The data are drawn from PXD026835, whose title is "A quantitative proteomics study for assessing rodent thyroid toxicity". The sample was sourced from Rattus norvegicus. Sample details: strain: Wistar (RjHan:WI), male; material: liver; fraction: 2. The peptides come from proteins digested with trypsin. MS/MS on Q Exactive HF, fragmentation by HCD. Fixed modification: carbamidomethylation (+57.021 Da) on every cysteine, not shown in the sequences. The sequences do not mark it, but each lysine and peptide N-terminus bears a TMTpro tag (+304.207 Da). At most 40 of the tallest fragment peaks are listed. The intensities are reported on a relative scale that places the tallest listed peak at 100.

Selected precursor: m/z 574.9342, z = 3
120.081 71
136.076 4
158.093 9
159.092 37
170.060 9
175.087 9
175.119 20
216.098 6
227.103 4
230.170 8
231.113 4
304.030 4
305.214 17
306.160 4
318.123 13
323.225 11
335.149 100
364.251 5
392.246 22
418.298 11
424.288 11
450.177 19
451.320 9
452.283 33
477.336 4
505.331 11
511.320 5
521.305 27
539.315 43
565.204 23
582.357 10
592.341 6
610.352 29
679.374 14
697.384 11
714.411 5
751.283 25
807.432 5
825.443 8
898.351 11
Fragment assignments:
mz,ion
175.119,y1+ +R
335.149,y2+ +C
450.177,y3+ +D
565.204,y4+ +D
751.283,y5+ +W
898.351,y6+ +F
452.283,b1+ +F
539.315,b2+ +S
610.352,b3+ +A
697.384,b4+ +S
825.443,b5+ +Q
158.093,y1-NH3+
318.123,y2-NH3+
521.305,b2-H2O+
592.341,b3-H2O+
679.374,b4-H2O+
807.432,b5-H2O+
424.288,a1+
511.320,a2+
582.357,a3+
216.098,internal SQ
120.081,immonium F
159.092,immonium W
305.214,cleaved tag
Candidate peptides:
- FSASQFWDDCR 0.99
Calculated monoisotopic mass: 1721.7792 Da
Intensity explained: 82%
Cleavages seen: 10 of 10
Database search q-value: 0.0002
Precursor neutral mass: 1721.781 Da
Order not fixed by the main ion series: none